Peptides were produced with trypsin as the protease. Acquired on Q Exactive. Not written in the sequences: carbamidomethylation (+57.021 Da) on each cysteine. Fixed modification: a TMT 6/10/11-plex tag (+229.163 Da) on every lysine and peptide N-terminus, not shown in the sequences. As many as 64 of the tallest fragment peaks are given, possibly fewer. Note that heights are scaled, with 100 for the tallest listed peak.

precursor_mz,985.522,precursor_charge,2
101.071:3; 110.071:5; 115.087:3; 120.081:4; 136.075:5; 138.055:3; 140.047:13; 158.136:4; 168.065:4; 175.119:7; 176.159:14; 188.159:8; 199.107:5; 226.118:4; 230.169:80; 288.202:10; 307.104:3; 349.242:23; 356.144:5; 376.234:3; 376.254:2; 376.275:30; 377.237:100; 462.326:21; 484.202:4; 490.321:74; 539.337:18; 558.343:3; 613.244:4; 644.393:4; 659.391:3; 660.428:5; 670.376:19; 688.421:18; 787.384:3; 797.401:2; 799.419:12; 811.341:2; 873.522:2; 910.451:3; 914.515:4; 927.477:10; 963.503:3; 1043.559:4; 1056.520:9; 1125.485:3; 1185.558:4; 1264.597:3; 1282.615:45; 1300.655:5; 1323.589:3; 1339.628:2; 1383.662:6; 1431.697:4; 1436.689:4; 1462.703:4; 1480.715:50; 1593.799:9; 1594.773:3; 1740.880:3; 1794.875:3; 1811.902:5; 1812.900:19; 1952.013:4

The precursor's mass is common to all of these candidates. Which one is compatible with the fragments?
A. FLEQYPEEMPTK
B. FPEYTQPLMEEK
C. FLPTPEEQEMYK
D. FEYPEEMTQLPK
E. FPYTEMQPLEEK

Best fit: C
Counting the matched b and y ions gives 8 for A, 5 for B, 20 for C, 5 for D and 5 for E.

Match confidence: 99%
Fragment ions: 376.275 is y(1); 539.337 is y(2); 670.376 is y(3); 799.419 is y(4); 927.477 is y(5); 1056.520 is y(6); 1185.558 is y(7); 1282.615 is y(8); 1383.662 is y(9); 1480.715 is y(10); 1593.799 is y(11); 797.401 is y(11)^2; 377.237 is b(1); 490.321 is b(2); 688.421 is b(4); 914.515 is b(6); 1043.559 is b(7); 1300.655 is b(9); 1431.697 is b(10); 1594.773 is b(11); 910.451 is y(5)-17; 1264.597 is y(8)-18; 1462.703 is y(10)-18; 349.242 is a(1); 462.326 is a(2); 660.428 is a(4); 199.107 is internal-PT; 356.144 is internal-PEE; 484.202 is internal-PEEQ; 613.244 is internal-PEEQE; 101.071 is imm Q; 120.081 is imm F; 136.075 is imm Y; 230.169 is whole tag